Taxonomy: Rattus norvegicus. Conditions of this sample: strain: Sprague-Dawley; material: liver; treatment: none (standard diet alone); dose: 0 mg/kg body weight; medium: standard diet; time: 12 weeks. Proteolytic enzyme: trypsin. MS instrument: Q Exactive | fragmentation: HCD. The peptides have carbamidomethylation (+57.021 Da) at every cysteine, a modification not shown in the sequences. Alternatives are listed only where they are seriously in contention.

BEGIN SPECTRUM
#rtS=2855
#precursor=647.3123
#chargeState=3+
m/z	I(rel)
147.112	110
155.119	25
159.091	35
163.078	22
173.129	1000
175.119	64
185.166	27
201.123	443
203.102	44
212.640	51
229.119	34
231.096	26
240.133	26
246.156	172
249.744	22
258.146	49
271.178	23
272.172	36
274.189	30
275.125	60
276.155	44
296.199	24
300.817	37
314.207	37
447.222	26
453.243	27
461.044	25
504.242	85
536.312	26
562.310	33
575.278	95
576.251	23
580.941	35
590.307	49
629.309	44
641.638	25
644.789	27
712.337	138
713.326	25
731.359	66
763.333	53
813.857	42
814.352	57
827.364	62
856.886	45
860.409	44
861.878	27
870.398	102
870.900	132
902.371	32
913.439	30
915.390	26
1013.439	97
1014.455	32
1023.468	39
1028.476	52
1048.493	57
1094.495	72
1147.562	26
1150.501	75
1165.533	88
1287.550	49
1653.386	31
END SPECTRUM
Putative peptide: TVLTTHHHWDHAGGNEK (confidence 0.99)
Mods: none; Molecular formula: C84H122N28O26; Theoretical neutral mass: 1938.9085 Da; Precursor mass error: +3.4 ppm; Matched intensity: 65%; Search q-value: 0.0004; Specificity: one end was not made by the enzyme; Residues whose order the peaks leave open: T1-V2, T5-H6, G14-N15
Ion assignments: 147.112 [y1]; 159.091 [imm W]; 173.129 [a2]; 201.123 [b2]; 203.102 [int. TT]; 258.146 [y2-H2O]; 275.125 [int. HH]; 276.155 [y2]; 296.199 [b3-H2O]; 314.207 [b3]; 447.222 [y4]; 453.243 [int. LTTH]; 504.242 [y5]; 575.278 [y6]; 641.638 [prec-NH3+++]; 712.337 [y7]; 763.333 [y13++]; 813.857 [y14++]; 814.352 [y14++ isotope]; 827.364 [y8]; 870.398 [y15++]; 870.900 [y15++ isotope]; 1013.439 [y9]; 1150.501 [y10]; 1287.550 [y11]